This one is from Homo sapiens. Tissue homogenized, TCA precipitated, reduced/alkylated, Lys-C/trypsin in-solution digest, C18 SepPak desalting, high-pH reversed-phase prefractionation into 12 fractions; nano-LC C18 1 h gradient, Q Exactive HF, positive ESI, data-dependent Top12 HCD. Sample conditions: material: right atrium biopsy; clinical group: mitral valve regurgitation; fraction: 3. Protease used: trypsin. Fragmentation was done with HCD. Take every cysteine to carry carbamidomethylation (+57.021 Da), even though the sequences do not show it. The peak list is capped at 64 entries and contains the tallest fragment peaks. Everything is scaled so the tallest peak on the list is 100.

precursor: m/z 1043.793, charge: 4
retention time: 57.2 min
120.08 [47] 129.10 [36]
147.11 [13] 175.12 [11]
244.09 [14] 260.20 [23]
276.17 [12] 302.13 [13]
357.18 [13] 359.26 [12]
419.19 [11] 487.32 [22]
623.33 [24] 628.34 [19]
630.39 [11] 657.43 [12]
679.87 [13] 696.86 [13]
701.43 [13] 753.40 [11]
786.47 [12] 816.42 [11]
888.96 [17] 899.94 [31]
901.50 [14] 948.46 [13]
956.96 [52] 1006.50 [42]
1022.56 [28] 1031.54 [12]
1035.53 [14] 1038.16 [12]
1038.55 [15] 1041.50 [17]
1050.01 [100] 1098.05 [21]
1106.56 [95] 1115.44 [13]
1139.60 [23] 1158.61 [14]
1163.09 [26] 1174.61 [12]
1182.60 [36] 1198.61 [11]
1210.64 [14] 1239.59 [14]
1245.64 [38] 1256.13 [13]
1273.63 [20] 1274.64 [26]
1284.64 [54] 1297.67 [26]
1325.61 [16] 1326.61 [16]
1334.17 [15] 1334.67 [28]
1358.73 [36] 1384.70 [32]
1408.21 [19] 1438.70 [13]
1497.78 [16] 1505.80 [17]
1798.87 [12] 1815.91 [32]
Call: IFKGLAADQTEALFVGDAILSVNGEDLSSATHDEAVQVLK, 99%
Formula: C184H295N47O63
Monoisotopic mass: 4171.1325 Da
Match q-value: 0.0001
Source protein: Alpha-1-syntrophin (SNTA1, Q13424)
Organism: Homo sapiens
Neutral mass: 4171.143 Da
Residues whose order the peaks leave open: I1-A6, D8-E11, G24-D26, A35-V36
Ion assignments:
120.08 [47](imm(F)) 129.10 [36](y1-H2O)
147.11 [13](y1) 175.12 [11](n/a)
244.09 [14](internal DQ) 260.20 [23](y2)
276.17 [12](internal FK) 302.13 [13](internal TEA)
357.18 [13](internal GDAI) 359.26 [12](y3)
419.19 [11](internal FVGD) 487.32 [22](y4)
623.33 [24](b12^2) 628.34 [19](n/a)
630.39 [11](b6) 657.43 [12](y6)
679.87 [13](b13^2) 696.86 [13](n/a)
701.43 [13](b7) 753.40 [11](b14^2)
786.47 [12](y7) 816.42 [11](n/a)
888.96 [17](b17^2) 899.94 [31](y17^2)
901.50 [14](y8) 948.46 [13](y18-NH3^2)
956.96 [52](y18^2) 1006.50 [42](y19^2)
1022.56 [28](n/a) 1031.54 [12](n/a)
1035.53 [14](n/a) 1038.16 [12](n/a)
1038.55 [15](y9) 1041.50 [17](y20-NH3^2)
1050.01 [100](y20^2) 1098.05 [21](y21-NH3^2)
1106.56 [95](y21^2) 1115.44 [13](n/a)
1139.60 [23](y10) 1158.61 [14](n/a)
1163.09 [26](y22^2) 1174.61 [12](b11)
1182.60 [36](n/a) 1198.61 [11](y23^2)
1210.64 [14](y11) 1239.59 [14](n/a)
1245.64 [38](b12) 1256.13 [13](y24^2)
1273.63 [20](n/a) 1274.64 [26](n/a)
1284.64 [54](y25^2) 1297.67 [26](y12)
1325.61 [16](n/a) 1326.61 [16](n/a)
1334.17 [15](y26^2) 1334.67 [28](y26^2 isotope)
1358.73 [36](b13) 1384.70 [32](y13)
1408.21 [19](n/a) 1438.70 [13](n/a)
1497.78 [16](y14) 1505.80 [17](b14)
1798.87 [12](y17) 1815.91 [32](n/a)